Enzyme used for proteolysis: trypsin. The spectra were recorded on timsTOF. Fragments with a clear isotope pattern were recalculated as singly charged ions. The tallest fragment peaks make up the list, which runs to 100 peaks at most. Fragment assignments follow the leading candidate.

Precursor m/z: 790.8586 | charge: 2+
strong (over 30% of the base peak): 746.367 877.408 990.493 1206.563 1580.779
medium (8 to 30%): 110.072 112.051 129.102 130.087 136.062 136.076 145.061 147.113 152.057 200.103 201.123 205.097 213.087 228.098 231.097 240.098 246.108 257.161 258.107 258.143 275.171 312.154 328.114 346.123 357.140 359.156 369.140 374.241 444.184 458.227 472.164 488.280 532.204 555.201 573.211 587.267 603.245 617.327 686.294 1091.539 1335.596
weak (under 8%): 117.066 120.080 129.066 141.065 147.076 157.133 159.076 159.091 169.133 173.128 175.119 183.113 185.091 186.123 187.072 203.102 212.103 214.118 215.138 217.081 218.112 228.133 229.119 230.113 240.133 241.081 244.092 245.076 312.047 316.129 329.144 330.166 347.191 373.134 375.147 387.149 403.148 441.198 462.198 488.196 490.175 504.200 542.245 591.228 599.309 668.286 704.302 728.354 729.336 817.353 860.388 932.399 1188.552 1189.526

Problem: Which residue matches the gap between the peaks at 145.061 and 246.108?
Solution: Spacing 101.047 -> threonine (T), residue mass 101.048.

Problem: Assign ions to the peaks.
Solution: 147.11: y1 | 275.17: y2 | 374.24: y3 | 488.28: y4 | 617.33: y5 | 746.37: y6 | 877.41: y7 | 990.49: y8 | 1091.54: y9 | 1206.56: y10 | 1335.60: y11 | 145.06: b2 | 246.11: b3 | 375.15: b4 | 490.18: b5 | 591.23: b6 | 704.30: b7 | 129.10: y1-H2O | 130.09: y1-NH3 | 257.16: y2-H2O | 258.14: y2-NH3 | 599.31: y5-H2O | 728.35: y6-H2O | 729.34: y6-NH3 | 860.39: y7-NH3 | 1188.55: y10-H2O | 1189.53: y10-NH3 | 228.10: b3-H2O | 357.14: b4-H2O | 472.16: b5-H2O | 573.21: b6-H2O | 686.29: b7-H2O | 117.07: a2 | 218.11: a3 | 141.07: internal-GT-H2O | 159.08: internal-GT | 186.12: internal-NV-CO | 203.10: internal-TE-CO | 213.09: internal-TE-H2O | 214.12: internal-NV | 215.14: internal-TL | 217.08: internal-DT | 228.13: internal-VQ | 231.10: internal-TE | 244.09: internal-EN | 245.08: internal-ED | 312.15: internal-DTL-H2O | 328.11: internal-TED-H2O | 330.17: internal-DTL | 346.12: internal-TED | 373.13: internal-EEN | 403.15: internal-GTED

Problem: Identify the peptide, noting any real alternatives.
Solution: SGTEDTLMEENVQK, very high

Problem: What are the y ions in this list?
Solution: y1, y2, y3, y4, y5, y6, y7, y8, y9, y10 and y11.